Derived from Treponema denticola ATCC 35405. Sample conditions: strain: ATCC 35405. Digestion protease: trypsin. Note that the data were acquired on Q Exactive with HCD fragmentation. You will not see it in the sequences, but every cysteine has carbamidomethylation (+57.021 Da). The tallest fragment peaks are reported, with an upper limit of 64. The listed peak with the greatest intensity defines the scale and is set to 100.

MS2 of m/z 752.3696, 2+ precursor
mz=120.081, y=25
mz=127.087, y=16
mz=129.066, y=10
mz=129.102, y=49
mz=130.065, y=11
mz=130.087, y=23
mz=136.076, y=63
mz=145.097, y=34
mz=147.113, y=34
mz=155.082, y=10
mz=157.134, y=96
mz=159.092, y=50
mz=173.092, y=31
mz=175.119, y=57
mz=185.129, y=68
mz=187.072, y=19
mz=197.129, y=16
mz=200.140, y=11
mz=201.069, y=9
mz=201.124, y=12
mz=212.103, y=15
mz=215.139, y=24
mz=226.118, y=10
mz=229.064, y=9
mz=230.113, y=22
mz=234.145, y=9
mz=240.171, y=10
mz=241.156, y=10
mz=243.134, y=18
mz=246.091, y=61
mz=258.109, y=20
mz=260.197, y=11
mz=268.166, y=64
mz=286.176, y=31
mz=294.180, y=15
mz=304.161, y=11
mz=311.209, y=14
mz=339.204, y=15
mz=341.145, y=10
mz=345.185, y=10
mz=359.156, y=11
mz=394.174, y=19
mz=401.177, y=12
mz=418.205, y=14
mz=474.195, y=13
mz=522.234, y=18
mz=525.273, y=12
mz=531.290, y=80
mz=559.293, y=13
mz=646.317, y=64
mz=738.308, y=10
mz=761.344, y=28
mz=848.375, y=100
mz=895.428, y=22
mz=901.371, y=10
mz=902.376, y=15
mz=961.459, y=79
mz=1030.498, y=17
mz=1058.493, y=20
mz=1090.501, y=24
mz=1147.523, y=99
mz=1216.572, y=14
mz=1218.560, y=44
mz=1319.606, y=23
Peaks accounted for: 175.119 (y(1) +R) | 304.161 (y(2) +E) | 418.205 (y(3) +N) | 531.290 (y(4) +L) | 646.317 (y(5) +D) | 761.344 (y(6) +D) | 848.375 (y(7) +S) | 961.459 (y(8) +L) | 1090.501 (y(9) +E) | 1147.523 (y(10) +G) | 1218.560 (y(11) +A) | 1319.606 (y(12) +T) | 185.129 (b(2) +AL) | 286.176 (b(3) +T) | 401.177 (y(3)-NH3) | 268.166 (b(3)-H2O) | 339.204 (b(4)-H2O) | 157.134 (a(2)) | 129.066 (int AG) | 145.097 (int TA-CO) | 155.082 (int TA-H2O) | 173.092 (int TA) | 187.072 (int GE) | 197.129 (int LT-H2O) | 201.124 (int LS) | 212.103 (int TAG-H2O) | 215.139 (int LT) | 230.113 (int TAG) | 243.134 (int EL) | 258.109 (int AGE) | 359.156 (int TAGE)
Potential peptides: {"ALTAGELSDDLNER": 0.99}
Theoretical neutral mass: 1502.7213 Da
Precursor mass error: +2.2 ppm
Matched intensity: 64%
Cleavages seen: 12 of 13
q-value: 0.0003
Protein match: phosphoserine phosphatase (TDE_1977, Q73L88)
Protein's organism: Treponema denticola
Observed mass: 1502.725 Da
Order not fixed by the main ion series: A1-L2